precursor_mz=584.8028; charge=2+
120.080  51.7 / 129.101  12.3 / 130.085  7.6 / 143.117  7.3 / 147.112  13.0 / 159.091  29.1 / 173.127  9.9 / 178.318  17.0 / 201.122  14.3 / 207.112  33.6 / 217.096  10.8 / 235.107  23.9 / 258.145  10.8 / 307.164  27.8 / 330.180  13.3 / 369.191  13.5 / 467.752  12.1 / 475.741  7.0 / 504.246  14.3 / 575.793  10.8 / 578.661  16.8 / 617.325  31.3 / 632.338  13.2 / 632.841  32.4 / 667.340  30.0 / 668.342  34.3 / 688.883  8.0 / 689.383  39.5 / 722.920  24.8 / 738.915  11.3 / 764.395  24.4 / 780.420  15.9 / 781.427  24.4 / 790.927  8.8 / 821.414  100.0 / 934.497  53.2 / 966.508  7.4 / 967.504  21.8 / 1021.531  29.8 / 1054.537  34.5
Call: FSLGFLNNEK
Assignment confidence: very strong, 99%
Modified residues: none | Chemical formula: C54H81N13O16 | Calculated mass: 1167.5924 Da | Share of listed intensity explained: 53% | Bonds covered: 7 of 9 | Organism: Rhodotorula toruloides | Residues the ladder does not order: N7-E9
Peak identities:
120.080  51.7 "F immonium" / 129.101  12.3 "y1-H2O+" / 130.085  7.6 "y1-NH3+" / 143.117  7.3 "?" / 147.112  13.0 "y1+" / 159.091  29.1 "?" / 173.127  9.9 "int(SL-CO)" / 178.318  17.0 "?" / 201.122  14.3 "int(SL)" / 207.112  33.6 "a2+" / 217.096  10.8 "b2-H2O+" / 235.107  23.9 "b2+" / 258.145  10.8 "y2-H2O+" / 307.164  27.8 "?" / 330.180  13.3 "b3-H2O+" / 369.191  13.5 "?" / 467.752  12.1 "y8++" / 475.741  7.0 "?" / 504.246  14.3 "y4+" / 575.793  10.8 "parent-H2O++" / 578.661  16.8 "?" / 617.325  31.3 "y5+" / 632.338  13.2 "?" / 632.841  32.4 "?" / 667.340  30.0 "?" / 668.342  34.3 "?" / 688.883  8.0 "?" / 689.383  39.5 "?" / 722.920  24.8 "?" / 738.915  11.3 "?" / 764.395  24.4 "y6+" / 780.420  15.9 "?" / 781.427  24.4 "?" / 790.927  8.8 "?" / 821.414  100.0 "y7+" / 934.497  53.2 "y8+" / 966.508  7.4 "?" / 967.504  21.8 "?" / 1021.531  29.8 "y9+" / 1054.537  34.5 "?"

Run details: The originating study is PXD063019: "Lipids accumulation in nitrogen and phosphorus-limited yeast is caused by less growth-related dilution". Species in the dataset: Yarrowia lipolytica and Rhodotorula toruloides. Sample conditions: strain: IFO0880; material: cells; method: label-free data-dependent acquisition, Orbitrap Fusion Lumos. Enzyme: trypsin. Dissociation method: HCD.